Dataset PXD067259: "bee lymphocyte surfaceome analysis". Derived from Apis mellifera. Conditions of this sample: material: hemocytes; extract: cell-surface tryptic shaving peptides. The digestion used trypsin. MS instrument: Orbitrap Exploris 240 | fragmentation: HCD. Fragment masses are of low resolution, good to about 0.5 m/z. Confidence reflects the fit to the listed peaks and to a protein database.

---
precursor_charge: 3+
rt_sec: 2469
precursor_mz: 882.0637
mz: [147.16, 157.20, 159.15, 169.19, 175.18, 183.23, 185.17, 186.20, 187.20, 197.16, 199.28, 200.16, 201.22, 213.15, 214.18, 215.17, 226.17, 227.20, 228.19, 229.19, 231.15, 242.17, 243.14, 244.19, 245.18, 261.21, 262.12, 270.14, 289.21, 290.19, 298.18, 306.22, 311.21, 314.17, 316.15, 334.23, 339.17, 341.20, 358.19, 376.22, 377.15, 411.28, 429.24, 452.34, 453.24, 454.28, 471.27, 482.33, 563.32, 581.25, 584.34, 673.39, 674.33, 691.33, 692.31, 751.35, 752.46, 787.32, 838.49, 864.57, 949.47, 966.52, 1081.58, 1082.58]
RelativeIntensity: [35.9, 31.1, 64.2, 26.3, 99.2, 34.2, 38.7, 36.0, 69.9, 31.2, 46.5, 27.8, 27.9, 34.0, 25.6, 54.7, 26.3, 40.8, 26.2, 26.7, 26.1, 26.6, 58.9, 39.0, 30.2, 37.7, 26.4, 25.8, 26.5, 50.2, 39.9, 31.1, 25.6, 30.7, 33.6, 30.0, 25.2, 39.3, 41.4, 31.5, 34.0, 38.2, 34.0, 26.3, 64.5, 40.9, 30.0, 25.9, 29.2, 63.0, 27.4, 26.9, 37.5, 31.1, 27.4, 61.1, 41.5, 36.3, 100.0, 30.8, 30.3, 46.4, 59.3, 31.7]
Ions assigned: 838.49 y7 | 175.18 y1 | 453.24 y3 | 159.15 W immonium | 581.25 y4 | 751.35 y6 | 1081.58 y9 | 290.19 y2 | 966.52 y8 | 316.15 b2-18 | 1082.58 y9 M+1 | 157.20 y1-18 | 691.33 b5 | 306.22 a2 | 864.57 y15^2 | 334.23 b2 | 563.32 b4 | 673.39 b5-18
Interpretation: WFDNQIIEADTTEDQSGLQYDR
ID confidence: firm, 99%
Next best: nothing close
Modifications: none
Matched intensity: 36%
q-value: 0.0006
Precursor neutral mass: 2643.169 Da
Peptide ends: one end was not made by the enzyme
Residues the ladder does not order: W1-F2, D3-N4, E8-E13, G17-L18